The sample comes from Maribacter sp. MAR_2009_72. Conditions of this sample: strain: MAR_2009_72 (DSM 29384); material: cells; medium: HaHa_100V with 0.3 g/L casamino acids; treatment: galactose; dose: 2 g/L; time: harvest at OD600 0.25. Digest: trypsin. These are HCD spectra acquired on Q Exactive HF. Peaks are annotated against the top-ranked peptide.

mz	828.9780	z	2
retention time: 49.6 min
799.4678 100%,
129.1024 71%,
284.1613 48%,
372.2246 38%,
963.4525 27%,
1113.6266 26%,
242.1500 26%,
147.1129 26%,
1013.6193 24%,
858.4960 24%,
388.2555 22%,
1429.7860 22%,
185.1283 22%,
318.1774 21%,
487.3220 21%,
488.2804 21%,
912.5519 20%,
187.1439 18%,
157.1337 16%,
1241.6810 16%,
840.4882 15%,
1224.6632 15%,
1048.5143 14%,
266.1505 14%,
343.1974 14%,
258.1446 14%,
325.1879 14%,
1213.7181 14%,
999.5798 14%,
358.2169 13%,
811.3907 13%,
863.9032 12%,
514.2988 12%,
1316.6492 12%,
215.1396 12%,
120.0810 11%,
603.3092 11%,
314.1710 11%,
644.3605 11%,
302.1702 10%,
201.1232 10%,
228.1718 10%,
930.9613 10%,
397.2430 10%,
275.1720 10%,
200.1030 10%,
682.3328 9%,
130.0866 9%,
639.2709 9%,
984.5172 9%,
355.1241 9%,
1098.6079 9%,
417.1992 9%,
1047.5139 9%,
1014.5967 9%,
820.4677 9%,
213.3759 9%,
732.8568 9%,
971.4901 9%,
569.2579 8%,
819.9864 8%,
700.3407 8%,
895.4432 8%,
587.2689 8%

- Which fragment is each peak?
  147.1129: y1 +K
318.1774: y4 +GGG
488.2804: y6 +GI
799.4678: y9 +PTI
912.5519: y10 +I
1213.7181: y13 +SLT
1429.7860: y15 +SE
228.1718: b2 +KV
644.3605: b6
858.4960: b8 +TI
129.1024: y1-H2O
130.0866: y1-NH3
343.1974: y8-NH3²⁺
840.4882: b8-H2O
819.9864: precursor-H2O²⁺
820.4677: precursor-NH3²⁺
284.1613: int SLT-H2O
302.1702: int SLT
417.1992: int SESL

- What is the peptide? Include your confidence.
  1) KVSESLTIPTIGIGGGK - very high

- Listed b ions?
  b2, b6 and b8.

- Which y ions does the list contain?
  y1, y4, y6, y9, y10, y13 and y15.

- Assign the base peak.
  What appears at m/z 799.4678 is y9, namely the last 9 residues (PTIGIGGGK), charge 1+.

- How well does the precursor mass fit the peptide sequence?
  The deviation from the calculated m/z of 828.9802 is -2.6 ppm.